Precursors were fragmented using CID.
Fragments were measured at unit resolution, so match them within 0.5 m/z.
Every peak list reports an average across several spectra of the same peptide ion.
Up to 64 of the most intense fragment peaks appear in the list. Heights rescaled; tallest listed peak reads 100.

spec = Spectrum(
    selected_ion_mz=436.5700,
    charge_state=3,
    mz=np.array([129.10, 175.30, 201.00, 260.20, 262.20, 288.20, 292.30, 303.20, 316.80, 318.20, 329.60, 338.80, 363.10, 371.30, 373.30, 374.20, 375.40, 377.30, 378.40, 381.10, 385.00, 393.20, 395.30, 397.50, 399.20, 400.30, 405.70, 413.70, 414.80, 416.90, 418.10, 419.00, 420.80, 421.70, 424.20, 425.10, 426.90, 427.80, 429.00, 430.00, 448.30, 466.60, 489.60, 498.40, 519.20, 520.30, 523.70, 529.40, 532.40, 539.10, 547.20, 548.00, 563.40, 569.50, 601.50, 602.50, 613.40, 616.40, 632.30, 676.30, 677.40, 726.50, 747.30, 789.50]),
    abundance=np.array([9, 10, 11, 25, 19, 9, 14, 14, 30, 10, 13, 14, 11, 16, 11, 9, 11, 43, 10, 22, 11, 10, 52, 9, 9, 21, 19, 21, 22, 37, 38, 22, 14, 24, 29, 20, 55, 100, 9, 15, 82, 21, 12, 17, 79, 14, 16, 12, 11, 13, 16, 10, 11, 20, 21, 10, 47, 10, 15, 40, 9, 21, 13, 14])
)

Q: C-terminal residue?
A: Arginine (R)

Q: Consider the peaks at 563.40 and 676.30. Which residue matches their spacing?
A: The observed gap, 112.90, agrees with the residue mass of leucine or isoleucine (L/I), 113.08.

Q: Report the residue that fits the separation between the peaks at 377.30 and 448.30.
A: The match is alanine (A): gap 71.00, residue mass 71.04.

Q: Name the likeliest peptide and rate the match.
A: YKDGVILAADSR (prob. 0.99)

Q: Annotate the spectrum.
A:
| m/z | ion |
|---|---|
| 448.30 | y4 |
| 519.20 | y5 |
| 395.30 | b7^2 |
| 377.30 | y3 |
| 676.30 | b6 |
| 316.80 | y6^2 |
| 466.60 | b9^2 |
| 262.20 | y2 |
| 632.30 | y6 |
| 292.30 | b2 |
| 789.50 | b7 |
| 520.30 | y5 13C |
| 338.80 | b6^2 |
| 373.30 | y7^2 |
| 563.40 | b5 |
| 378.40 | y3 13C |
| 175.30 | y1 |
| 677.40 | b6 13C |

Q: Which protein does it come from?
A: Probable proteasome subunit beta type-1 (pre3, O43063), residues 32 to 43.

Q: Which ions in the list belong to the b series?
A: b2, b5, b6, b7 and b9.